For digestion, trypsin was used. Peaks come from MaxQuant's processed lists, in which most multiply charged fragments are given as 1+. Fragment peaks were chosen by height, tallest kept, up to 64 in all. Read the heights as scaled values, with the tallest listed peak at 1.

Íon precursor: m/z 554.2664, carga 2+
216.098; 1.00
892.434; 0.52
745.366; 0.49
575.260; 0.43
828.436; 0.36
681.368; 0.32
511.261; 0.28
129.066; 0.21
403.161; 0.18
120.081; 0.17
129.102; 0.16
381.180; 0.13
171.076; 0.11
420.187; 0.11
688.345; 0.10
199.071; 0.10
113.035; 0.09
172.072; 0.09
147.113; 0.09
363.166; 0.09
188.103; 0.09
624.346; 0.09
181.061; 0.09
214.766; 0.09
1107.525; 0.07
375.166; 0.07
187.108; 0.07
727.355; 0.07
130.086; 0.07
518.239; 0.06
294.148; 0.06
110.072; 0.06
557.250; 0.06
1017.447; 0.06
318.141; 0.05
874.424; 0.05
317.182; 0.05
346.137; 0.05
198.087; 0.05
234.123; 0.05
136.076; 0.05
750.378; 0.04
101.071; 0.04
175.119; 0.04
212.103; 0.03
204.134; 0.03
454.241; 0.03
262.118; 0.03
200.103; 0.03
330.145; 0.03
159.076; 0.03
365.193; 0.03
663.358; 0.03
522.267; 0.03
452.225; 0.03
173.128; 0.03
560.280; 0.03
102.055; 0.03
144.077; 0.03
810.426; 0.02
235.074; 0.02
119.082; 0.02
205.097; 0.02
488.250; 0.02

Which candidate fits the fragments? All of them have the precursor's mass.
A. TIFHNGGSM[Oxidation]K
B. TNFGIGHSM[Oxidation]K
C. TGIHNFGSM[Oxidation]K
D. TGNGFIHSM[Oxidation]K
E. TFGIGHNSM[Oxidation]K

The peptide is TNFGIGHSM[Oxidation]K (B).

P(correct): 99%
Annotated peaks: y1 147.113; y2 294.148; y3 381.180; y4 518.239; y5 575.260; y6 688.345; y7 745.366; y8 892.434; b2 216.098; b3 363.166; b4 420.187; b7 727.355; y1-H2O 129.102; y1-NH3 130.086; y3-CH4SO 317.182; y4-CH4SO 454.241; y5-CH4SO 511.261; y5-H2O 557.250; y6-CH4SO 624.346; y7-CH4SO 681.368; y8-CH4SO 828.436; y8-H2O 874.424; b2-H2O 198.087; b2-NH3 199.071; b3-NH3 346.137; b4-NH3 403.161; a2 188.103; prec-CH4SO(2+) 522.267; prec 1107.525; FG internal 205.097; NF-CO internal 234.123; SM[Oxidation] internal 235.074; NF internal 262.118; GIGH internal 365.193; imm. H 110.072; imm. F 120.081